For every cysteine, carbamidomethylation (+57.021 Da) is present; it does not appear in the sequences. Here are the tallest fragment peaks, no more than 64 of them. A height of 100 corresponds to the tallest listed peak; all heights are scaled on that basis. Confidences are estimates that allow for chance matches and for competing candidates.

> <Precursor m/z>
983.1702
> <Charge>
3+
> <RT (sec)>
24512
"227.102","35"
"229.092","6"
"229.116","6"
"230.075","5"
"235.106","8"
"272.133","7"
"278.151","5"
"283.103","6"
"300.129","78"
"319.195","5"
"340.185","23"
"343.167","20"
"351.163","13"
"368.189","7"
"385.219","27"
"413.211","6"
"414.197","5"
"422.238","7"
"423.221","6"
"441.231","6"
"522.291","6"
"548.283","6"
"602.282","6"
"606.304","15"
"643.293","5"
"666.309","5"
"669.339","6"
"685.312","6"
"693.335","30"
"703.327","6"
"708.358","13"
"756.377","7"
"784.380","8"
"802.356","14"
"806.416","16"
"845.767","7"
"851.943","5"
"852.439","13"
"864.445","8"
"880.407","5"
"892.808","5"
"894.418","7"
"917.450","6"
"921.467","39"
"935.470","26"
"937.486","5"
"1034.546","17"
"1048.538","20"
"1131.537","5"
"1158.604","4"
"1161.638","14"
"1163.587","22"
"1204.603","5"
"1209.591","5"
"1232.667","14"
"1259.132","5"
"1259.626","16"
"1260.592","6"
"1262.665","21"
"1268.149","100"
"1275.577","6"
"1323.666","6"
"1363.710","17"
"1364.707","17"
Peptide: SIVHSAYDSNSLVNDIALLELSESATAK
Match confidence: 0.90
Mods: none
Calculated monoisotopic mass: 2946.4822 Da
Explained intensity: 18%
Bond coverage: 9 of 27
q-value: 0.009
Peak annotations: 693.335 (y7); 935.470 (y9); 1048.538 (y10); 806.416 (y8); 606.304 (y6); 1161.638 (y11); 1232.667 (y12); 917.450 (y9-H2O); 937.486 (y18^2); 319.195 (y3)

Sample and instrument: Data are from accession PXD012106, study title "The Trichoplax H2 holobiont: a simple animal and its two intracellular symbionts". Taxonomy: Trichoplax sp. H2. Conditions of this sample: material: whole animals. Proteins were cut into peptides with trypsin. Acquisition details: instrument Q Exactive, fragmentation HCD.